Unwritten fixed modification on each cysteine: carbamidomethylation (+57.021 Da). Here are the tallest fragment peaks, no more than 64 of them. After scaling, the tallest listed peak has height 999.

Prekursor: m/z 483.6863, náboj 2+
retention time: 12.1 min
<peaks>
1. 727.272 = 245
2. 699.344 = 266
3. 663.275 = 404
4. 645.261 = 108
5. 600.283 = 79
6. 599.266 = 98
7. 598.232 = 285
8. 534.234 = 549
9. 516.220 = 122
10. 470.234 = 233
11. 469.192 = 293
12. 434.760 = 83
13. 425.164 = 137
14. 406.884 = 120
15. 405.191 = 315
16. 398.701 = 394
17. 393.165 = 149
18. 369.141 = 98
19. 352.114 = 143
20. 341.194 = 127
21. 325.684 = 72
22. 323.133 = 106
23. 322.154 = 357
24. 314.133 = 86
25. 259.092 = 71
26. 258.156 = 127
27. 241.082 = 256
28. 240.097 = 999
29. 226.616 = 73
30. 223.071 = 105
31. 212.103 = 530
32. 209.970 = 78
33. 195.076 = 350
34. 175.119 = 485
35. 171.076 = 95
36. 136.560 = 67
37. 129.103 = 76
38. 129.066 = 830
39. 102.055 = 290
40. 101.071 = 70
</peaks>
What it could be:
* (-17.03)-QQEEM(+15.99)M(+15.99)R - very high
Modifications: cyclisation to pyroglutamate on the N-terminus, oxidation on M5 and oxidation on M6
Formula: C36H59N11O16S2
Theoretical neutral mass: 965.3583 Da
Share of listed intensity explained: 57%
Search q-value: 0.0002
From protein: Non-POU domain-containing octamer-binding protein (Nono, Q99K48)
Position in protein: 360-366
Protein's organism: Mus musculus
What each peak is: [(175.119, "y1"), (322.154, "y2"), (469.192, "y3"), (598.232, "y4"), (727.272, "y5"), (240.097, "b2"), (369.141, "b3"), (258.156, "y2-CH4SO"), (405.191, "y3-CH4SO"), (534.234, "y4-CH4SO"), (663.275, "y5-CH4SO"), (223.071, "b2-NH3"), (352.114, "b3-NH3"), (212.103, "a2"), (101.071, "imm. Q"), (102.055, "imm. E")]

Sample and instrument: The sample was sourced from Mus musculus. Recorded for this sample: material: brain lysate; extract: RNA pulldown eluate (biotin elution). The proteins underwent trypsin digestion. Spectrometer: Q Exactive HF.